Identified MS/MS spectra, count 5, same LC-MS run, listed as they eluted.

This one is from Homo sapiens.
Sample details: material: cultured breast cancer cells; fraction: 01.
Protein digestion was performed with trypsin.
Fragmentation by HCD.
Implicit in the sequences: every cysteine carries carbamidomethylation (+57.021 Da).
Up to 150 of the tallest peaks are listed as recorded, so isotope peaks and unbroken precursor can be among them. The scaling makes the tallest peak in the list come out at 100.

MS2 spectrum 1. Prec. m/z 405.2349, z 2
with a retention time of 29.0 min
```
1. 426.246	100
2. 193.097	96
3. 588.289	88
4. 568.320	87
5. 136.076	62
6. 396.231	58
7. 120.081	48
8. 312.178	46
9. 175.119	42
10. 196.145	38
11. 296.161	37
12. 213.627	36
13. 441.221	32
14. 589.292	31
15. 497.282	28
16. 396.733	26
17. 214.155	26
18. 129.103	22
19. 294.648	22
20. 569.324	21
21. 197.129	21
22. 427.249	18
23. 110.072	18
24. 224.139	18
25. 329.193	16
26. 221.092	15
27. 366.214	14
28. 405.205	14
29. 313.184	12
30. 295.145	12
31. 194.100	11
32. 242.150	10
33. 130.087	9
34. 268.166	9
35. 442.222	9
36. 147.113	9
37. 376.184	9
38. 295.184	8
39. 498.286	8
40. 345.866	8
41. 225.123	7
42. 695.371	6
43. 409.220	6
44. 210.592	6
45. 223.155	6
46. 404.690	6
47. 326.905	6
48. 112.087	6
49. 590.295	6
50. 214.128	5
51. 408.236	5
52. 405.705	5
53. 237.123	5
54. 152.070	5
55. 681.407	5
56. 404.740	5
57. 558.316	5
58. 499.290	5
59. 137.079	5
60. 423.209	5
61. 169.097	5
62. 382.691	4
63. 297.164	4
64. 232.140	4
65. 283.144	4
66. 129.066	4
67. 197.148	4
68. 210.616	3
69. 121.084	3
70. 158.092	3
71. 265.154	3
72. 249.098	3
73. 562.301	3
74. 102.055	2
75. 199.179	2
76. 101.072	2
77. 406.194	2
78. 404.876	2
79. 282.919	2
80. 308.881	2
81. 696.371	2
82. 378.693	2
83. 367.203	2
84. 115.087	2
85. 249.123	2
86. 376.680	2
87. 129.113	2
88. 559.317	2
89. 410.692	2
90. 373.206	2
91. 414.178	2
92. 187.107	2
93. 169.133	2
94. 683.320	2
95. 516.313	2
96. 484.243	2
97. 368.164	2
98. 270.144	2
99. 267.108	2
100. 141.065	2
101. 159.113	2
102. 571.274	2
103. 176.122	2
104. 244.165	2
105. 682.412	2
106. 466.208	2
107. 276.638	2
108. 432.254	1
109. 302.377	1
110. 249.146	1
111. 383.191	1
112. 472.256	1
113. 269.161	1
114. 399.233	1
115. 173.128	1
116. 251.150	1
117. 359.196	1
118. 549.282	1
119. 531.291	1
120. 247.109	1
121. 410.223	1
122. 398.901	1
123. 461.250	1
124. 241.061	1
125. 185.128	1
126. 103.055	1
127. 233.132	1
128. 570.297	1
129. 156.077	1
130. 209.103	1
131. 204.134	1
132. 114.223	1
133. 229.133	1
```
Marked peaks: 175.119 is y1, 232.140 is y2, 329.193 is y3, 426.246 is y4, 213.627 is y4^2, 497.282 is y5, 249.146 is y5^2, 568.320 is y6, 681.407 is y7, 242.150 is b2, 158.092 is y1-NH3, 214.128 is y2-H2O, 408.236 is y4-H2O, 409.220 is y4-NH3, 224.139 is b2-H2O, 225.123 is b2-NH3, 296.161 is b3-NH3, 366.214 is b4-H2O, 101.072 is a1, 214.155 is a2, 396.231 is p-H2O^2, 169.097 is int(AP), 185.128 is int(LA), 112.087 is R-NH3 immonium, 129.113 is R immonium, 176.122 is y1 iso1, 297.164 is b3-NH3 iso1, 396.733 is p-H2O^2 iso1, 410.223 is y4-NH3 iso1, 427.249 is y4 iso1, 498.286 is y5 iso1, 499.290 is y5 iso2, 569.324 is y6 iso1, 682.412 is y7 iso1
Rank 1: QLAAPPGR
Match confidence: 99%
Other possibilities: none

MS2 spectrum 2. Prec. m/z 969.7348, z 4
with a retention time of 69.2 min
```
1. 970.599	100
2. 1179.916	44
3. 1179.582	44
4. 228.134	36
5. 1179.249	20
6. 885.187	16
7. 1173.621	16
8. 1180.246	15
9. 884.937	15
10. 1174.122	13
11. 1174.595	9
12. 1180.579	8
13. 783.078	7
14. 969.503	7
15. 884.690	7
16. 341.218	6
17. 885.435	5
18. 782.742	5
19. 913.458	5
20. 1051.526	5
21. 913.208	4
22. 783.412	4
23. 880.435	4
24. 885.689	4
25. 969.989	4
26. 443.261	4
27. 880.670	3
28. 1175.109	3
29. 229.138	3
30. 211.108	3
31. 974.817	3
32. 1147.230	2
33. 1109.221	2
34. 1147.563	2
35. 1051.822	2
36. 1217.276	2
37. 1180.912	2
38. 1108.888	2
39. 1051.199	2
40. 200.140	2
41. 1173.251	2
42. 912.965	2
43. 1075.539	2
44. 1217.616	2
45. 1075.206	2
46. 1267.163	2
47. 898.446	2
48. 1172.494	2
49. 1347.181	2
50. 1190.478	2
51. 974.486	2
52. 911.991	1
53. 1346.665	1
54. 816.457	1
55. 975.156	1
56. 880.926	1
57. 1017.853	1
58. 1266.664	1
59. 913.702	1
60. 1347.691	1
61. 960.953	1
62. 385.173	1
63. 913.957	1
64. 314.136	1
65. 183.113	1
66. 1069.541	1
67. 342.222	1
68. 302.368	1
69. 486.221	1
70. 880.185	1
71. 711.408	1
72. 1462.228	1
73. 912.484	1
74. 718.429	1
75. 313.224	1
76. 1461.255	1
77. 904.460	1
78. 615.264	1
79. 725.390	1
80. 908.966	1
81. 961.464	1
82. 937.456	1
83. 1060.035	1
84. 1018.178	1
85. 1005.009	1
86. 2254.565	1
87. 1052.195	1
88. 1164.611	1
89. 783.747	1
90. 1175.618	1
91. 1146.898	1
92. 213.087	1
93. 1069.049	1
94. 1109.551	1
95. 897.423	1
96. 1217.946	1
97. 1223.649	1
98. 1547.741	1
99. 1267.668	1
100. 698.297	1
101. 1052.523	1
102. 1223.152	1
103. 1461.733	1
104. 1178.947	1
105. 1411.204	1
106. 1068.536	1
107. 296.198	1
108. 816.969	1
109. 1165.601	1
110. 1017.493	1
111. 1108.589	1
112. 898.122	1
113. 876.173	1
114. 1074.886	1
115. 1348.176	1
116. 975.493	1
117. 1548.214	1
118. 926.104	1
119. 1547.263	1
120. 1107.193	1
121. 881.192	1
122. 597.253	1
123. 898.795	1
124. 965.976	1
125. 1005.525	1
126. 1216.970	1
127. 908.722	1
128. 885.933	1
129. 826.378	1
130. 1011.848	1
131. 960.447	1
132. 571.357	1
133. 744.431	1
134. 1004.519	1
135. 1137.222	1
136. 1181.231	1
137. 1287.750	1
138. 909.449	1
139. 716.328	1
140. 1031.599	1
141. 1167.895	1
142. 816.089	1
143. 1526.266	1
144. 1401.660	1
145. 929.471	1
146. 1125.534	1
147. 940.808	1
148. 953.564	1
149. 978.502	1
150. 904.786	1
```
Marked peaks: 443.261 is y4, 571.357 is y5, 718.429 is y6, 1031.599 is y9, 1287.750 is y11, 816.457 is y14^2, 1004.519 is y17^2, 1068.536 is y18^2, 1173.621 is y20^2, 782.742 is y20^3, 1223.152 is y21^2, 1266.664 is y22^2, 1346.665 is y23^2, 898.122 is y23^3, 940.808 is y24^3, 1461.255 is y25^2, 974.486 is y25^3, 1017.493 is y26^3, 1051.199 is y27^3, 1074.886 is y28^3, 1146.898 is y30^3, 1179.249 is y31^3, 884.690 is y31^4, 228.134 is b2, 341.218 is b3, 725.390 is b7, 1060.035 is y18-NH3^2, 1164.611 is y20-H2O^2, 211.108 is b2-NH3, 937.456 is b9-H2O, 200.140 is a2, 313.224 is a3, 213.087 is int(PD), 314.136 is int(PDT), 385.173 is int(PDTA), 486.221 is int(PDTAT), 615.264 is int(PDTATE), 229.138 is b2 iso1, 342.222 is b3 iso1, 783.078 is y20^3 iso1, 783.412 is y20^3 iso2, 783.747 is y20^3 iso3, 884.937 is y31^4 iso1, 885.187 is y31^4 iso2, 885.435 is y31^4 iso3, 974.817 is y25^3 iso1, 975.156 is y25^3 iso2, 975.493 is y25^3 iso3, 1051.526 is y27^3 iso1, 1147.230 is y30^3 iso1, 1147.563 is y30^3 iso2, 1174.122 is y20^2 iso1, 1179.582 is y31^3 iso1, 1179.916 is y31^3 iso2, 1180.246 is y31^3 iso3, 1223.649 is y21^2 iso1, 1267.163 is y22^2 iso1, 1267.668 is y22^2 iso2
Rank 1: LNIPDTATETQCSVPIQCTDKTDKQEALFKPQAK
Match confidence: 99%
Other possibilities: none

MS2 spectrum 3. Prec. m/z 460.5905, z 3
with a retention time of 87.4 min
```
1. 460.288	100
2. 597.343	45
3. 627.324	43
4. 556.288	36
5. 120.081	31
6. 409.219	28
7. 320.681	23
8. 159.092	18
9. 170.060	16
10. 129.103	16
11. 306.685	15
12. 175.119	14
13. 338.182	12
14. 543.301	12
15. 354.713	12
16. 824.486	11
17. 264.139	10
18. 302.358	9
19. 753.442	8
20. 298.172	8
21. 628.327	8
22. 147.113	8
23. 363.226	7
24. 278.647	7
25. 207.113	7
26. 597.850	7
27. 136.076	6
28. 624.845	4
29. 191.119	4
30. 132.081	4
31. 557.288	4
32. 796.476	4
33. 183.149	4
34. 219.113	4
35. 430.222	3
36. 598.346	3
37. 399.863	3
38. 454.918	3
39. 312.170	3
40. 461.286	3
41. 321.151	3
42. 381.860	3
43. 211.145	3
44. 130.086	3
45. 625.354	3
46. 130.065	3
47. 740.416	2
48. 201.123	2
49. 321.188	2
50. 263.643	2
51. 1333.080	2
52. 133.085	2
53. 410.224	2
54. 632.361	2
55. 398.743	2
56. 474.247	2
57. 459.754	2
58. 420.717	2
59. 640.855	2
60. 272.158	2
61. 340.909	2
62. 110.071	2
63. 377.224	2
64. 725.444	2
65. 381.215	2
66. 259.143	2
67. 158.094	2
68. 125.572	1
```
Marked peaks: 175.119 is y1, 338.182 is y2, 409.219 is y3, 556.288 is y4, 278.647 is y4^2, 627.324 is y5, 740.416 is y6, 597.343 is y10^2, 430.222 is b3, 543.301 is b4, 272.158 is b4^2, 320.681 is b5^2, 753.442 is b6, 377.224 is b6^2, 824.486 is b7, 158.094 is y1-NH3, 263.643 is b4-NH3^2, 312.170 is b5-NH3^2, 725.444 is a6, 454.918 is p-NH3^3, 183.149 is int(LP-CO), 191.119 is int(AF-CO), 211.145 is int(LP), 219.113 is int(AF), 120.081 is F immonium, 136.076 is Y immonium, 159.092 is W immonium, 410.224 is y3 iso1, 557.288 is y4 iso1, 597.850 is y10^2 iso1, 598.346 is y10^2 iso2, 628.327 is y5 iso1
Rank 1: WSRLPLAFAYR
Match confidence: 99%
Other possibilities: none

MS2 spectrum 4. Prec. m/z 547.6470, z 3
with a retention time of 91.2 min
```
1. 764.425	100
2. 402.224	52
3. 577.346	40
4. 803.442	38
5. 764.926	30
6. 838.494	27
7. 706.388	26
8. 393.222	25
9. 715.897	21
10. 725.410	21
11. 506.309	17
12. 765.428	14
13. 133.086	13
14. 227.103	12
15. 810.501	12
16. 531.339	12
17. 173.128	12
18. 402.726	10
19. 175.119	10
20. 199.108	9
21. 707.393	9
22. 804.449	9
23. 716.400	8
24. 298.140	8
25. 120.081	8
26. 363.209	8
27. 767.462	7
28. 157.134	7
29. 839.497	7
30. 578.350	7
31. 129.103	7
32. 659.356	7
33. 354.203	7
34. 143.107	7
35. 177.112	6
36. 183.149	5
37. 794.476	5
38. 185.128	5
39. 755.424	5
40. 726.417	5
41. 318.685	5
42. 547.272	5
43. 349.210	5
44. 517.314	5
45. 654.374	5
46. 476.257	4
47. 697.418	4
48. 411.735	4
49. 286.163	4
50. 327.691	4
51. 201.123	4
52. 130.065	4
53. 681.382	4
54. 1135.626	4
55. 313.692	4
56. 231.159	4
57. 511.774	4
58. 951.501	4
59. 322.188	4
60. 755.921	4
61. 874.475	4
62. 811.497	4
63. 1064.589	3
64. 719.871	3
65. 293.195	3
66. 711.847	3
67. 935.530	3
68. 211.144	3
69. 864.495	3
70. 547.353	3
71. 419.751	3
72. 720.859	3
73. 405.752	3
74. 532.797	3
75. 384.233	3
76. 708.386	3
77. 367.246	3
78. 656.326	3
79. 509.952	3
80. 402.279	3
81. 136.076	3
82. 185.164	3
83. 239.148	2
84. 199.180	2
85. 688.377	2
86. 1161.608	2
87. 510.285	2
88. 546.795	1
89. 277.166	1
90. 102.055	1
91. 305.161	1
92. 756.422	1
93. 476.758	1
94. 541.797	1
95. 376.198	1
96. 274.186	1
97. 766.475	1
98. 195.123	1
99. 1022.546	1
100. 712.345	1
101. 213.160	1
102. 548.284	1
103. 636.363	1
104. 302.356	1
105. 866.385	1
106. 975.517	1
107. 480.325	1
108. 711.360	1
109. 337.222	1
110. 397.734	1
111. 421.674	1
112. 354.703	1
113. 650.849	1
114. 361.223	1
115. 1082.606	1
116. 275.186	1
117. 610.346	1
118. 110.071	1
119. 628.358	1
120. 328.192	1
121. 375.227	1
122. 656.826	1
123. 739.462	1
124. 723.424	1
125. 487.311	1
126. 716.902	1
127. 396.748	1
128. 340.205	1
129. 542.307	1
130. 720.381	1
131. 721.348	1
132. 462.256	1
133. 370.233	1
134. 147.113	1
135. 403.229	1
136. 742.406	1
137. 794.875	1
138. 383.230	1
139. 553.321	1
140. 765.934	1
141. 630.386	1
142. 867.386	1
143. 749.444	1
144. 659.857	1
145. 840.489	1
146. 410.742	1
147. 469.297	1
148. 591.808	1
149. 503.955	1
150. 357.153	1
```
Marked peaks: 175.119 is y1, 322.188 is y2, 393.222 is y3, 506.309 is y4, 577.346 is y5, 706.388 is y6, 803.442 is y7, 402.224 is y7^2, 874.475 is y8, 1161.608 is y10, 659.356 is y11^2, 715.897 is y12^2, 764.425 is y13^2, 509.952 is y13^3, 211.144 is b2, 480.325 is b4, 767.462 is b6, 384.233 is b6^2, 838.494 is b7, 419.751 is b7^2, 1064.589 is b9, 532.797 is b9^2, 1135.626 is b10, 305.161 is y2-NH3, 376.198 is y3-NH3, 688.377 is y6-H2O, 650.849 is y11-NH3^2, 755.424 is y13-H2O^2, 749.444 is b6-H2O, 375.227 is b6-H2O^2, 410.742 is b7-H2O^2, 183.149 is a2, 739.462 is a6, 810.501 is a7, 157.134 is int(AI-CO), 185.128 is int(AI), 199.108 is int(PE-CO), 227.103 is int(PE), 298.140 is int(APE), 367.246 is int(PIR), 553.321 is int(PIRW), 654.374 is int(PIRWT), 725.410 is int(PIRWTA), 102.055 is E immonium, 120.081 is F immonium, 402.726 is y7^2 iso1, 403.229 is y7^2 iso2, 510.285 is y13^3 iso1, 578.350 is y5 iso1, 659.857 is y11^2 iso1, 707.393 is y6 iso1, 716.400 is y12^2 iso1, 716.902 is y12^2 iso2, 726.417 is int(PIRWTA) iso1, 755.921 is y13-H2O^2 iso1, 756.422 is y13-H2O^2 iso2, 764.926 is y13^2 iso1, 765.428 is y13^2 iso2, 765.934 is y13^2 iso3, 804.449 is y7 iso1, 811.497 is a7 iso1, 839.497 is b7 iso1
Rank 1: IPIRWTAPEAIAFR
Match confidence: 99%
Other possibilities: none

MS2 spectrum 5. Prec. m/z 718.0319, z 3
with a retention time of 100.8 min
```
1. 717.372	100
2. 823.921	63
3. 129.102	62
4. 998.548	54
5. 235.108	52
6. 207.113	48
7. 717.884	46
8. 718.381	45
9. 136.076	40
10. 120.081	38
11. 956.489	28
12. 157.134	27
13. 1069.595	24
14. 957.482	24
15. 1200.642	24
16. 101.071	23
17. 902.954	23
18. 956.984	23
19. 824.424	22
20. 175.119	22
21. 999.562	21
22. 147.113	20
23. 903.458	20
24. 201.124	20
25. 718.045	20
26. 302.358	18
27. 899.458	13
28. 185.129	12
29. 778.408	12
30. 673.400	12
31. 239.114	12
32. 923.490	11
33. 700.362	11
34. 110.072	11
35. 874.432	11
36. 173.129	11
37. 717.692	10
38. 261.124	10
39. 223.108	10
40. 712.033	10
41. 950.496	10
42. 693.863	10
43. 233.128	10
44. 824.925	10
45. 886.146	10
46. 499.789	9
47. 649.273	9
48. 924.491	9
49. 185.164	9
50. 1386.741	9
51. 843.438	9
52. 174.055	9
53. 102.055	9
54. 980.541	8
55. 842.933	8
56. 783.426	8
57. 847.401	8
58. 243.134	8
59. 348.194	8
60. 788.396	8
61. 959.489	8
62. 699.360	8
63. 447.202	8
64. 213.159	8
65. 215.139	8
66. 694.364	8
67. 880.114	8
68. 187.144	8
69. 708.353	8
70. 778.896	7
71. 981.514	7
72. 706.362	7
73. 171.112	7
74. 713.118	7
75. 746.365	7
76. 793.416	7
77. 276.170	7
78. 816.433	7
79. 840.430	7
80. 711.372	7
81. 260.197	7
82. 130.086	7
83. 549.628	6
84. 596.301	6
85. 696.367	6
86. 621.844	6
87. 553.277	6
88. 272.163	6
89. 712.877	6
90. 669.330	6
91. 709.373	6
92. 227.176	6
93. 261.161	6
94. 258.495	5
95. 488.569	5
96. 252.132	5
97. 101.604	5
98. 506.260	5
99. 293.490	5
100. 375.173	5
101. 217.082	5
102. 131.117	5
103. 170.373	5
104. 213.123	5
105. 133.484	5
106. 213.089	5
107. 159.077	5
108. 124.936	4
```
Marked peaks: 147.113 is y1, 673.400 is y6, 998.548 is y9, 499.789 is y9^2, 1069.595 is y10, 1200.642 is y11, 1386.741 is y12, 693.863 is y12^2, 823.921 is y14^2, 874.432 is y15^2, 902.954 is y16^2, 959.489 is y17^2, 235.108 is b2, 348.194 is b3, 506.260 is b5, 129.102 is y1-H2O, 130.086 is y1-NH3, 980.541 is y9-H2O, 950.496 is y17-H2O^2, 207.113 is a2, 712.033 is p-H2O^3, 159.077 is int(GT), 171.112 is int(IG), 233.128 is int(PY-CO), 261.124 is int(PY), 261.161 is int(FI), 272.163 is int(IGT), 447.202 is int(PYW), 102.055 is E immonium, 120.081 is F immonium, 136.076 is Y immonium, 694.364 is y12^2 iso1, 824.424 is y14^2 iso1, 824.925 is y14^2 iso2, 903.458 is y16^2 iso1
Rank 1: SFIGTPYWMAPEVAAVERK
Match confidence: 99%
Other possibilities: none